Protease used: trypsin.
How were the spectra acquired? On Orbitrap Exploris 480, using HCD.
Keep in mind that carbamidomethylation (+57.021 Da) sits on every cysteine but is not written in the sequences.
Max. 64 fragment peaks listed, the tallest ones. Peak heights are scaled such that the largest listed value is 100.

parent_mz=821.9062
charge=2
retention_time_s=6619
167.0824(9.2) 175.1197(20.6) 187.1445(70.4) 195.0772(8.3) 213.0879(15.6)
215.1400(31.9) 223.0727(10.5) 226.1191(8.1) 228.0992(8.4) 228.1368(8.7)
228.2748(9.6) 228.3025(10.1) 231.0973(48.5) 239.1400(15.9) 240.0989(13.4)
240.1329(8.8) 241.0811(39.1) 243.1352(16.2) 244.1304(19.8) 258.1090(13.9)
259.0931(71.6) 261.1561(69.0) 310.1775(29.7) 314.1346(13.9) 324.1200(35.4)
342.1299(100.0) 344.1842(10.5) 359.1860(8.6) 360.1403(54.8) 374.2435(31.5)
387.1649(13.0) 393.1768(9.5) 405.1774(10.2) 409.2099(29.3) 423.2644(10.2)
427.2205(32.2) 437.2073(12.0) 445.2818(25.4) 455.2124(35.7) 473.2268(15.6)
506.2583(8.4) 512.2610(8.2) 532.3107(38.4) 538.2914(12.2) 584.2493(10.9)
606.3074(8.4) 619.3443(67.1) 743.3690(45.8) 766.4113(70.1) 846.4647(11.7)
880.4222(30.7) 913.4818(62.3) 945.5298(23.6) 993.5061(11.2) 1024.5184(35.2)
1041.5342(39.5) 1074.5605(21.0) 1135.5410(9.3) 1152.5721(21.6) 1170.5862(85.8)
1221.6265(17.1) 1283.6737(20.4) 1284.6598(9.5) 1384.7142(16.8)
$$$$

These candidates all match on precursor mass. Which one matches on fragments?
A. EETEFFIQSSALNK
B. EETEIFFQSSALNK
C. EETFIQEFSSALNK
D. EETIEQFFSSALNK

EETIEQFFSSALNK, labeled D. Matched b and y ions per candidate: 9 for A, 10 for B, 11 for C and 14 for D.

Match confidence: 99%
Fragment annotation: internal TI-CO (187.1445) | internal TI (215.1400) | internal LN (228.1368) | a2 (231.0973) | internal EQ-H2O (240.0989) | b2-H2O (241.0811) | internal IE (243.1352) | y2-NH3 (244.1304) | internal EQ (258.1090) | b2 (259.0931) | y2 (261.1561) | b3-H2O (342.1299) | internal ETI (344.1842) | b3 (360.1403) | y3 (374.2435) | internal EQF-H2O (387.1649) | internal FSSA (393.1768) | internal EQF (405.1774) | y4 (445.2818) | b4-H2O (455.2124) | b4 (473.2268) | y5 (532.3107) | y6 (619.3443) | y7 (766.4113) | y8 (913.4818) | y9-NH3 (1024.5184) | y9 (1041.5342) | y10-H2O (1152.5721) | y10 (1170.5862) | y11 (1283.6737) | y12 (1384.7142)